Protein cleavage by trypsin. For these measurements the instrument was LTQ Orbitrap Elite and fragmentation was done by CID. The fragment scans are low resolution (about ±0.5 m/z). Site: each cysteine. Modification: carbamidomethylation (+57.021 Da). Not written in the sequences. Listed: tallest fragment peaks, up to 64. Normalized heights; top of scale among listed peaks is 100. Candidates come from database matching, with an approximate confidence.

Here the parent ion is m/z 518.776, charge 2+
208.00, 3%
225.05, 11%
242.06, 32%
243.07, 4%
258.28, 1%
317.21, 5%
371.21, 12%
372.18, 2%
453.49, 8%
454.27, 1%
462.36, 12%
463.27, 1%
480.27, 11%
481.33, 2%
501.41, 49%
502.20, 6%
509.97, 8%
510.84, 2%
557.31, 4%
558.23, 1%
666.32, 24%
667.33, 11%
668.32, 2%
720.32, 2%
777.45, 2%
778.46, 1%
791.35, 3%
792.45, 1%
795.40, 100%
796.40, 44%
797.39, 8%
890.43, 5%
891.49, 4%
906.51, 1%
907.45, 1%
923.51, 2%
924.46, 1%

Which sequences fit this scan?
LQEWYK[+42.0106]K - 99%

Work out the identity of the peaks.
317.21 is y2, 480.27 is y3, 666.32 is y4, 795.40 is y5, 923.51 is y6, 242.06 is b2, 371.21 is b3, 557.31 is b4, 720.32 is b5, 890.43 is b6, 777.45 is y5-H2O, 453.49 is y6-H2O²⁺, 225.05 is b2-NH3, 462.36 is y6²⁺ or y3-H2O, 509.97 is parent-H2O²⁺, 372.18 is b3 13C, 481.33 is y3 13C, 558.23 is b4 13C, 667.33 is y4 13C, 796.40 is y5 13C, 924.46 is y6 13C

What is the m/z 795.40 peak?
mz=795.40; ion=y5; description=the last 5 residues (EWYKK), charge 1+